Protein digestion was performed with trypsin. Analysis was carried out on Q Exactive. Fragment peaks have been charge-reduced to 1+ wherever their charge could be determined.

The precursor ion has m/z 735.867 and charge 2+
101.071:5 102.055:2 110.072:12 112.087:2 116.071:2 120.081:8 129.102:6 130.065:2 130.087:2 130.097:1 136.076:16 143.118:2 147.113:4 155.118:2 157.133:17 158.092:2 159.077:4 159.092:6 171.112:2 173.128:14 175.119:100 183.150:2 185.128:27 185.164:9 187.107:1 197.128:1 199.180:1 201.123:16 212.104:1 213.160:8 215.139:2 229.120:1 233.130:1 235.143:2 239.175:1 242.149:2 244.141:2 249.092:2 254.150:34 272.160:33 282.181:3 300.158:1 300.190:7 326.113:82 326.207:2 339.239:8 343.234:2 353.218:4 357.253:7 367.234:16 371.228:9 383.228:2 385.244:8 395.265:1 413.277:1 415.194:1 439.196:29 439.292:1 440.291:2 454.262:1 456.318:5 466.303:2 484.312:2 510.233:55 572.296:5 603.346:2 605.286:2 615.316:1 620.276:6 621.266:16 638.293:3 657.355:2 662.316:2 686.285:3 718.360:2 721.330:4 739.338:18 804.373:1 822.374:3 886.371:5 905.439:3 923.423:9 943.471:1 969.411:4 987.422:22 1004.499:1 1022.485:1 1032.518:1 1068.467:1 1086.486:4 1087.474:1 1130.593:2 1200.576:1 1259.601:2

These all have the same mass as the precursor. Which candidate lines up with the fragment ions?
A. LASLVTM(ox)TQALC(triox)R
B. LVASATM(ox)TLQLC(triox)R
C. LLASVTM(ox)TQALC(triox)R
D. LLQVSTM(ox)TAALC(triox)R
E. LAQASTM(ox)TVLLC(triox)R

It's A: LASLVTM(ox)TQALC(triox)R. The number of matched b and y ions is 13 for A, 5 for B, 11 for C, 4 for D and 5 for E.

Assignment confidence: 90%
Matched peaks: {"175.119": "y1", "326.113": "y2", "439.196": "y3", "510.233": "y4", "638.293": "y5", "739.338": "y6", "886.371": "y7", "987.422": "y8", "1086.486": "y9", "185.128": "b2", "272.160": "b3", "385.244": "b4", "484.312": "b5", "158.092": "y1-NH3", "621.266": "y5-NH3", "721.330": "y6-H2O", "822.374": "y7-CH4SO", "923.423": "y8-CH4SO", "969.411": "y8-H2O", "1022.485": "y9-CH4SO", "254.150": "b3-H2O", "367.234": "b4-H2O", "466.303": "b5-H2O", "157.133": "a2", "456.318": "a5", "159.077": "internal-AS", "173.128": "internal-SL-CO", "185.164": "internal-LV-CO", "201.123": "internal-SL", "213.160": "internal-LV", "249.092": "internal-TM(ox)", "282.181": "internal-SLV-H2O", "300.190": "internal-SLV", "371.228": "internal-ASLV", "101.071": "imm. Q", "112.087": "imm. R-NH3"}